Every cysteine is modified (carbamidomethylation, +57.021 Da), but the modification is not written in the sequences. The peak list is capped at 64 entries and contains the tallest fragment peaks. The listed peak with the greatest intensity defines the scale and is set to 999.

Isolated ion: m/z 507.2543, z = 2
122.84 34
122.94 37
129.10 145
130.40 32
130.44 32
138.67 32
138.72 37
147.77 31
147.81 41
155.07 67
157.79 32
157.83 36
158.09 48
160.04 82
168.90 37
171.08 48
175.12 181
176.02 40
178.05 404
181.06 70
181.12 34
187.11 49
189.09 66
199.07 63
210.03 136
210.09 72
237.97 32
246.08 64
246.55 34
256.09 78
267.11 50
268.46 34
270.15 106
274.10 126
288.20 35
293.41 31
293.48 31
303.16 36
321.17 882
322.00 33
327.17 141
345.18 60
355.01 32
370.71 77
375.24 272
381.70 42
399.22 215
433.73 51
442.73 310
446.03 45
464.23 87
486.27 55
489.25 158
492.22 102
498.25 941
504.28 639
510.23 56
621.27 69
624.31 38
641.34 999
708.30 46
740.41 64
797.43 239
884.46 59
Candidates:
#1 ESGVHESLR: near certain, 99%
Modified residues: none | Formula: C41H68N14O16 | Theoretical neutral mass: 1012.4938 Da | Protein: Small ribosomal subunit protein uS19 (rpsS, Q1Q153) | Species: Kuenenia stuttgartiensis | Order not shown by the fragments: none
Fragment ions: {"158.09": "y1-NH3", "175.12": "y1", "189.09": "a2", "199.07": "b2-H2O", "256.09": "b3-H2O", "267.11": "internal HE", "274.10": "b3", "288.20": "y2", "321.17": "y5²⁺", "370.71": "y6²⁺", "375.24": "y3", "399.22": "y7²⁺", "433.73": "y8-H2O²⁺", "442.73": "y8²⁺", "486.27": "y4-H2O", "492.22": "b5-H2O", "498.25": "p-H2O²⁺", "504.28": "y4", "510.23": "b5", "621.27": "b6-H2O", "624.31": "y5-NH3", "641.34": "y5", "708.30": "b7-H2O", "740.41": "y6", "797.43": "y7", "884.46": "y8"}

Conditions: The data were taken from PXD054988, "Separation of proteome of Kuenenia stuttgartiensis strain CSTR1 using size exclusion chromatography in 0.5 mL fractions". Taxonomy: Candidatus Kuenenia stuttgartensis. Experimental condition: run type: fraction series; strain: CSTR1; material: cell extract; extract: size exclusion fraction F4 (0.5 mL); fraction: F4. Proteins were digested with trypsin. Instrument used: Orbitrap Fusion. Fragmentation used: HCD.